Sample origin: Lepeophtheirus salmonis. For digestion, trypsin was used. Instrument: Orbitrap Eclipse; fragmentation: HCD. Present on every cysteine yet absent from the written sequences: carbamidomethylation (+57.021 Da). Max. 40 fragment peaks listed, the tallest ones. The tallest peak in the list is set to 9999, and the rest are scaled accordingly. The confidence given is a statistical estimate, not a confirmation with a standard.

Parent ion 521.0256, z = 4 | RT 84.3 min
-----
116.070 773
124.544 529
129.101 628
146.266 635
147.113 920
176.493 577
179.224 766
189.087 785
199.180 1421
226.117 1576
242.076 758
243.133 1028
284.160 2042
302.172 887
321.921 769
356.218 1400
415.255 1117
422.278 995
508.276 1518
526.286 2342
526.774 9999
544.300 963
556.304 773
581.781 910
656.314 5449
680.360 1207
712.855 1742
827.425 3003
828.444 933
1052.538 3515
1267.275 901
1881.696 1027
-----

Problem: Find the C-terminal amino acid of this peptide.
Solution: Lysine (K).

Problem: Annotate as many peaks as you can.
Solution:
m/z 129.101: y1-18
m/z 147.113: y1
m/z 189.087: b2
m/z 226.117: int(PQ)
m/z 243.133: int(LE)
m/z 284.160: b3-18
m/z 302.172: b3
m/z 356.218: int(ILE)
m/z 415.255: b4
m/z 422.278: y3
m/z 526.286: b5-18
m/z 526.774: y8^2
m/z 544.300: b5
m/z 656.314: y11^2
m/z 680.360: y5
m/z 712.855: y12^2
m/z 827.425: y6
m/z 1052.538: y8

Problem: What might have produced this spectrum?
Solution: STILELLGSDPQFEEFKK
Reliability: 0.99
Alternative assignments: nothing close

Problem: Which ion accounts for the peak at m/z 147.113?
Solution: That peak, m/z 147.113, is y1: the last residue (K), charge 1+.

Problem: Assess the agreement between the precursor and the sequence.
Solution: That is an error of +0.2 ppm, since the calculated m/z is 521.0255.

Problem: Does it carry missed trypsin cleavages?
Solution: n = 1; after K17.

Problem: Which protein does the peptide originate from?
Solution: TGFBI (LSAA_2424, A0A7R8H1Q1), residues 368 to 385 (other genes whose proteins hold it: 1).